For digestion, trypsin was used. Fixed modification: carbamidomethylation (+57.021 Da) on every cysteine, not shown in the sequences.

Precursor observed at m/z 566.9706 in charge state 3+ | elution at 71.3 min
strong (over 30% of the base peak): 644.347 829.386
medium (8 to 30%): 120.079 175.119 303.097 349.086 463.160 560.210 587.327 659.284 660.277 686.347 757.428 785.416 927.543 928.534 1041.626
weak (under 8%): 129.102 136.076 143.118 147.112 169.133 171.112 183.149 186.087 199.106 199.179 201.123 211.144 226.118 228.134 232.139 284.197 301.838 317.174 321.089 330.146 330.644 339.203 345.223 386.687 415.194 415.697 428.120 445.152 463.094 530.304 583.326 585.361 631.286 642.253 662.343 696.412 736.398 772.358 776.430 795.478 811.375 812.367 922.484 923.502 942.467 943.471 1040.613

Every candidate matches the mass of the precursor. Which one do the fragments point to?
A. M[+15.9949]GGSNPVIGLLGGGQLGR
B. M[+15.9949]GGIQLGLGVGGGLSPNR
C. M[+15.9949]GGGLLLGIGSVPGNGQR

A, i.e. M[+15.9949]GGSNPVIGLLGGGQLGR. For the b and y ions, the match counts are 16 for A, 2 for B and 2 for C.

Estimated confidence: 99%
Peaks accounted for:
644.347,y7
829.386,b9
757.428,y8
463.160,b5
587.327,y6
560.210,b6
659.284,b7
927.543,y10
175.119,y1
1040.613,y11
812.367,b9-NH3
143.118,IG-CO internal
631.286,a7
772.358,b8
530.304,y5
345.223,y3
171.112,IG internal
942.467,b10
811.375,b9-H2O
445.152,b5-H2O
232.139,y2
776.430,y17^2+
284.197,IGL internal
642.253,b7-NH3
228.134,LGG internal
186.087,GQ internal